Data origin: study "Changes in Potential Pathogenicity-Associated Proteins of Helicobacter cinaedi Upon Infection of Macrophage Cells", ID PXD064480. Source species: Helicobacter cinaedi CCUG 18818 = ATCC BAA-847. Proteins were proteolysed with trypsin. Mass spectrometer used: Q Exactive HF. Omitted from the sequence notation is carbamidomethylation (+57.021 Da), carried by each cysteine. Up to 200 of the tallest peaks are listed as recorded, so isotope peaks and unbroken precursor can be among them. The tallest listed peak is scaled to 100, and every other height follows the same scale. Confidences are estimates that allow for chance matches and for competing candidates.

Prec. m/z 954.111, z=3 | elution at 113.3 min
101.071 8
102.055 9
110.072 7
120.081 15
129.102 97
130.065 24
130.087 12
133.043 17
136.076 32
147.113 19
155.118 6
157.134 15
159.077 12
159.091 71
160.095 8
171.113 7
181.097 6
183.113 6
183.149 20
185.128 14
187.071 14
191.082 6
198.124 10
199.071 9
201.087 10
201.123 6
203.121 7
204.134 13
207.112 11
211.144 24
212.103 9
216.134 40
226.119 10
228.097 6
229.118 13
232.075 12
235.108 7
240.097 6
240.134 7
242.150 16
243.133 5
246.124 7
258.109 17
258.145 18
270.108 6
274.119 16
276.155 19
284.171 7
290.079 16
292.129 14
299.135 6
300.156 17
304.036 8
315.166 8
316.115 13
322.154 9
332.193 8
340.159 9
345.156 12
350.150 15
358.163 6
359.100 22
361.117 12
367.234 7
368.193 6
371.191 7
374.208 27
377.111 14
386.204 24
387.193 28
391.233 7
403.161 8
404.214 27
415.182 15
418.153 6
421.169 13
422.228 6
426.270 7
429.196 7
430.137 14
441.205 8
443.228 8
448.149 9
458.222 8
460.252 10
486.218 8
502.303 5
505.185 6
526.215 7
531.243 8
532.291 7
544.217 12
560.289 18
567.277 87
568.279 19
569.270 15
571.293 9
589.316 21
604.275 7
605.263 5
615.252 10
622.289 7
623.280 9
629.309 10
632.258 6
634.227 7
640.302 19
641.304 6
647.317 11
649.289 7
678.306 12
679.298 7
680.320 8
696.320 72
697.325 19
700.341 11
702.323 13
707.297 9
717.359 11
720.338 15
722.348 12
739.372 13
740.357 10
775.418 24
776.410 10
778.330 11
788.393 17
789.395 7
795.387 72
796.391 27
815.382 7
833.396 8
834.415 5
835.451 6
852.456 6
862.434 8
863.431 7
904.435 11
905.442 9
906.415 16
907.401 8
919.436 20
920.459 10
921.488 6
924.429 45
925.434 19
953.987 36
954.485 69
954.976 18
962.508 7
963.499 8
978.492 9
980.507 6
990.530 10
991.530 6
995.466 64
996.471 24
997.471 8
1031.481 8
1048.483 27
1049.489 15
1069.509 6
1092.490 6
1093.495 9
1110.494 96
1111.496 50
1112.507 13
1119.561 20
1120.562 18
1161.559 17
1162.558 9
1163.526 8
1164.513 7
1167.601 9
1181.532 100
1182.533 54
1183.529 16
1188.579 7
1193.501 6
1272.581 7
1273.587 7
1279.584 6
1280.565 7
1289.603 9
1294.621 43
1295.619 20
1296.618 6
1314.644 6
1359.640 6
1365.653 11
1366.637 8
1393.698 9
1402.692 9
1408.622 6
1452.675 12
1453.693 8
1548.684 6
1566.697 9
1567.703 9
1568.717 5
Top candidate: SKPIYWSWACESALADAEVEYQEK [secure, 99%]
Elemental formula: C129H186N30O42S
Theoretical neutral mass: 2859.3062 Da
Intensity explained: 64%
Cleavages seen: 18 of 23
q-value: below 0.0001
Protein match: Isoleucine--tRNA ligase (ileS, A0AAI8MPZ0)
Taxon: Helicobacter cinaedi
Order taken from the database: S1-K2, P3-I4, Y5-W6, S7-A9
Peak annotations: 1181.532 y10; 129.102 y1-H2O; 1110.494 y9; 567.277 y4; 696.320 y5; 795.387 y6; 159.091 immonium W; 995.466 y8; 1182.533 y10 M+1; 1111.496 y9 M+1; 924.429 y7; 1294.621 y11; 216.134 b2; 136.076 immonium Y; 374.208 int(PIY); 404.214 y3; 796.391 y6 M+1; 211.144 int(PI); 386.204 y3-H2O; 996.471 y8 M+1; 775.418 b6; 359.100 int(CES-H2O); 1119.561 b9; 183.149 int(PI-CO); 1295.619 y11 M+1; 568.279 y4 M+1; 640.302 b10++; 147.113 y1; 276.155 y2; 925.434 y7 M+1; 697.325 y5 M+1; 258.145 y2-H2O; 560.289 b9++; 1120.562 b9 M+1; 133.043 immonium C(cam); 300.156 int(LAD); 258.109 int(QE); 906.415 y7-H2O; 274.119 int(WS); 290.079 int(CE); 1183.529 y10 M+2; 415.182 int(DAEV); 350.150 int(YW); 157.134 int(AL-CO); 292.129 int(YQ); 185.128 int(AL); 377.111 int(CES); 187.071 int(AD); 421.169 int(EYQ); 229.118 int(EV); 316.115 int(DAE); 1112.507 y9 M+2; 1452.675 y13; 361.117 int(ACE); 232.075 int(AC); 678.306 y5-H2O; 159.077 int(SA); 345.156 int(SWA); 130.087 y1-NH3; 1365.653 y12; 647.317 int(PIYWS); 198.124 b2-H2O; 201.087 int(AE); 448.149 int(ACES); 322.154 int(YW-CO); 1567.703 b13 M+1; 102.055 immonium E; 1566.697 b13; 833.396 int(PIYWSW); 907.401 y7-NH3; 1163.526 y10-H2O; 403.161 int(EYQ-H2O); 997.471 y8 M+2; 101.071 immonium Q; 160.095 immonium W M+1; 371.191 int(ALAD); 679.298 y5-NH3; 426.270 b4; 429.196 int(AEVE); 1164.513 y10-NH3; 246.124 int(WS-CO); 1296.618 y11 M+2; 358.163 int(EVE); 1548.684 b13-H2O; 505.185 int(SWAC); 1279.584 b10; 201.123 int(EV-CO); 418.153 int(WAC); 240.097 int(QE-H2O); 1092.490 y9-H2O; 1568.717 b13 M+2; 502.303 int(KPIY)
Apparently also in the isolation window: VMTGSMLPQNTQAVIQIEMAQEQQGK (3+), giving 204.134 y2; 332.193 y3; 460.252 y4; 720.338 b7; 788.393 y7; 919.436 y8; 1161.559 y10; 1359.640 b13; 1402.692 y12